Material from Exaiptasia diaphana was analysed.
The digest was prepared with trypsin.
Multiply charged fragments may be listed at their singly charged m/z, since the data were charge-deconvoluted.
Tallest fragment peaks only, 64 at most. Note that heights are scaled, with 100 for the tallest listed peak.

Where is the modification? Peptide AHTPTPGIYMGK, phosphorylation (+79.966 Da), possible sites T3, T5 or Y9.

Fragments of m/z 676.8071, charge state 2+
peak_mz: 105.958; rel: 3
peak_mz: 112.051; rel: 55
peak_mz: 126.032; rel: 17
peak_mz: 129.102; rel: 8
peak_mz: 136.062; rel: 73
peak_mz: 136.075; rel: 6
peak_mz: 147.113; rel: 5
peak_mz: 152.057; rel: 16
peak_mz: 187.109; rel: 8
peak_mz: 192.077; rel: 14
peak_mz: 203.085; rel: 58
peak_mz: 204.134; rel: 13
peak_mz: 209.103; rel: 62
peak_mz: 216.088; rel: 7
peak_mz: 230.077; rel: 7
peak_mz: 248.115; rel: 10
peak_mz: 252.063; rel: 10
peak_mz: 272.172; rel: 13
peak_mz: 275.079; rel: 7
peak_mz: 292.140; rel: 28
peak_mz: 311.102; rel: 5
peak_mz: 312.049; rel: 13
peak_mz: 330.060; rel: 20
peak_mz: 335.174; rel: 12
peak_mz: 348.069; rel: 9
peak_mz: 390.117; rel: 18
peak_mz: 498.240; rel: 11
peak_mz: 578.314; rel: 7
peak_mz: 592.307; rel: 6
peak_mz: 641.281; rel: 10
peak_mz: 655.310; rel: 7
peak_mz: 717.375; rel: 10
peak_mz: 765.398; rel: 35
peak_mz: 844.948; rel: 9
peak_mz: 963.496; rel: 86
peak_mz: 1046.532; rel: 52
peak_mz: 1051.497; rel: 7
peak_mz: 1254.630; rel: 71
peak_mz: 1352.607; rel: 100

The residue carrying it is T3: AHT[Phospho]PTPGIYMGK. b3 at 390.117 and y9 at 963.496: consistent with T3, not with T5. What is seen for b3 at 390.117, y7 at 765.398 and y9 at 963.496 fits T3 and does not fit Y9.

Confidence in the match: near certain
Fragment assignments:
* 129.102 = y1-18
* 136.075 = imm(Y)
* 147.113 = y1
* 187.109 = y2-17
* 204.134 = y2
* 209.103 = b2
* 292.140 = b3-98
* 335.174 = y3
* 390.117 = b3
* 498.240 = y4
* 765.398 = y7
* 963.496 = y9
* 1046.532 = y10-98
* 1051.497 = b10-98
* 1352.607 = precursor